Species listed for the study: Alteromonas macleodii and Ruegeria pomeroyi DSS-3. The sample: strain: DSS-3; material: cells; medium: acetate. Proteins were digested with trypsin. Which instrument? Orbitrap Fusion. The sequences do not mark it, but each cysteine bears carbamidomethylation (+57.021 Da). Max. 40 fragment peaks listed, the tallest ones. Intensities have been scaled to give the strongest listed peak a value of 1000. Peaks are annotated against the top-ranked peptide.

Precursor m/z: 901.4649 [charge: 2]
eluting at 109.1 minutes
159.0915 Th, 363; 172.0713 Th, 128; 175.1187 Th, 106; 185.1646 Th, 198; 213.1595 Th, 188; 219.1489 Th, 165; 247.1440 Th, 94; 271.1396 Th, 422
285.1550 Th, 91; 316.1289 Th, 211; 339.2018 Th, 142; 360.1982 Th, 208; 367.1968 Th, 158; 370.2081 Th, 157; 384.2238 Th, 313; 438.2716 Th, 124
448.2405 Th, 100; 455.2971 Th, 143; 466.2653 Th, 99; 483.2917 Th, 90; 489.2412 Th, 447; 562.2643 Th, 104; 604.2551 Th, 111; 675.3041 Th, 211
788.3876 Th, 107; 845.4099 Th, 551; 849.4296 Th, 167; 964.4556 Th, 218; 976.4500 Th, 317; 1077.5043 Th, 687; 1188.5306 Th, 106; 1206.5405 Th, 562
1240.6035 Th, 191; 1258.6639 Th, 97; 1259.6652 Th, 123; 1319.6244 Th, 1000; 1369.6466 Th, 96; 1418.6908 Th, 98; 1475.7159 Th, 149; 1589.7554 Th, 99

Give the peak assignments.
172.0713,int NG
175.1187,y1
185.1646,a2
213.1595,b2
271.1396,int NGV
285.1550,int LNG
360.1982,y3
367.1968,b4-NH3
384.2238,b4
455.2971,a5
466.2653,b5-NH3
483.2917,b5
489.2412,y4
675.3041,y6
788.3876,y7
845.4099,y8
976.4500,y9
1077.5043,y10
1188.5306,y11-H2O
1206.5405,y11
1319.6244,y12
1418.6908,y13
1475.7159,y14
1589.7554,y15

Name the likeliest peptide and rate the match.
1) VLNGVLETMGLADEGQR (prob. 90%)

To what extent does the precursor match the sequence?
Calc. m/z 901.4593, error +6.2 ppm.

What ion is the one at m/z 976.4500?
The peak at m/z 976.4500 is y9: the last 9 residues (MGLADEGQR), charge 1+.

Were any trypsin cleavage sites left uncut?
Missed cleavages: none.